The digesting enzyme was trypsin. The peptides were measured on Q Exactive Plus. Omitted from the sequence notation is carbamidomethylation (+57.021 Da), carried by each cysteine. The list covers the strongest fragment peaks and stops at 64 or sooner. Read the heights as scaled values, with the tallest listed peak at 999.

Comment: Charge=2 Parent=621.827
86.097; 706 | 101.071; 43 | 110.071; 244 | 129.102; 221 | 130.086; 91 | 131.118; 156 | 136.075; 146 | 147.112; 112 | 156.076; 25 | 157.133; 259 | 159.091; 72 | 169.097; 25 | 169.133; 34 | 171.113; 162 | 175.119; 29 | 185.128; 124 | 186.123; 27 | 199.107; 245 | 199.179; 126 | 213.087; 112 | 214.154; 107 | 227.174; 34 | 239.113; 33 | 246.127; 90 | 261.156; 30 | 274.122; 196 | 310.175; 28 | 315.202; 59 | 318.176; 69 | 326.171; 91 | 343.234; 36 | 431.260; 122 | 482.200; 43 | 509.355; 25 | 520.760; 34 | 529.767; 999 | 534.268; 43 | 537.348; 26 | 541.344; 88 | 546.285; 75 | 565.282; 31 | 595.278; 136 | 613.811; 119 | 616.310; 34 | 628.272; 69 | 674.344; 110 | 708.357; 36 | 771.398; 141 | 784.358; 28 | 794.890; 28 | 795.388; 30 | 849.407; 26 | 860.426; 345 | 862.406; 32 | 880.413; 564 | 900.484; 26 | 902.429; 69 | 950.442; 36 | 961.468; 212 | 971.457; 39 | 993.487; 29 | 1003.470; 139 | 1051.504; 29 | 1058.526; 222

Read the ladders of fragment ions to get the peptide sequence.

In neutral form, the 2+ precursor at m/z 621.827 has a mass of 1241.639 Da.

y series, read from the C-terminus, beginning at water plus a proton (19.018):
y1 147.112: +128.094 = K
y2 261.156: +114.044 = N
y3 318.176: +57.020 = G
y4 431.260: +113.084 = L/I
y5 546.285: +115.025 = D
y6 674.344: +128.059 = Q
y7 860.426: +186.082 = W
y8 961.468: +101.042 = T
y9 1058.526: +97.058 = P
Remaining mass between the last y ion and MH+: 184.12 = a gap that may be A + L/I (this step gives no order)

That gives {184.12}PTWQDLGNK; these steps do not settle the rest. Read L as L or I.

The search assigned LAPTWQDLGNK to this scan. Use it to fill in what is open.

- LA: calculated 184.121, observed 184.12
The peptide's calculated mass is 1241.640 Da.

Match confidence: confident, 99%
Annotation: y9^2 = 529.77, imm(L/I) = 86.10, y7 = 860.43, a2 = 157.13, int PT = 199.11, y9 = 1058.53, y1-H2O = 129.10, y8 = 961.47, int LG = 171.11, b2 = 185.13, y4 = 431.26, y1 = 147.11, y6 = 674.34, y1-NH3 = 130.09, y5 = 546.29, imm(W) = 159.09, y3 = 318.18, int PTWQD = 628.27, imm(Q) = 101.07, y9-H2O^2 = 520.76, y10^2 = 565.28, y2 = 261.16, int AP = 169.10